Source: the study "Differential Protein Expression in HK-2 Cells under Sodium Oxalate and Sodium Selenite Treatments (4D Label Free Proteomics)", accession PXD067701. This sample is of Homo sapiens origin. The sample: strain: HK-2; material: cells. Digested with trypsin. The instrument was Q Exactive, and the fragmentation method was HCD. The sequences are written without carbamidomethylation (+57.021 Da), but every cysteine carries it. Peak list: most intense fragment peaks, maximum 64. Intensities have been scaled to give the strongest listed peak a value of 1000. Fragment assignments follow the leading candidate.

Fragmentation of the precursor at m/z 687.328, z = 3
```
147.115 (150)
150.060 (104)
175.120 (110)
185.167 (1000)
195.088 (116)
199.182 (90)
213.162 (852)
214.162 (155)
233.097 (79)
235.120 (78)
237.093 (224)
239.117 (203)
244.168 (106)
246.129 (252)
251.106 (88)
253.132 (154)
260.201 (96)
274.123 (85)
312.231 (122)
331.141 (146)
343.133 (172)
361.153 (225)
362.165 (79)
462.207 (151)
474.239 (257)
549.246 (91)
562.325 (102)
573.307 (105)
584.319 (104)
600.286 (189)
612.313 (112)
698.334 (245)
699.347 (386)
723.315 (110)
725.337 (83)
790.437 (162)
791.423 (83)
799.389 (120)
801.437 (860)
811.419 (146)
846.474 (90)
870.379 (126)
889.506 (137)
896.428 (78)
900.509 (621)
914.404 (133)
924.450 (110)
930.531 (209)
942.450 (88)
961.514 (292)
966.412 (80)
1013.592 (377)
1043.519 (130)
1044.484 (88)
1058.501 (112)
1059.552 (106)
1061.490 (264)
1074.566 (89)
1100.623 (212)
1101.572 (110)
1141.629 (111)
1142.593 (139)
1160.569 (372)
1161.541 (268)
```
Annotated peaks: 147.115 [y1 +K] | 244.168 [y2 +P] | 698.334 [y6] | 811.419 [y7 +I] | 942.450 [y8 +M] | 1043.519 [y9 +T] | 195.088 [b2 +GH] | 723.315 [b7] | 362.165 [b7(2+)] | 870.379 [b8 +F] | 924.450 [y8-H2O] | 462.207 [b5-H2O]
Ranked matches:
1. GHLGDQDFFTMIGMEHPK (confidence 90%)
PTMs: none
Elemental formula: C91H134N24O27S2
Monoisotopic mass: 2058.9292 Da
Intensity explained: 13%
Cleavages seen: 9 of 17
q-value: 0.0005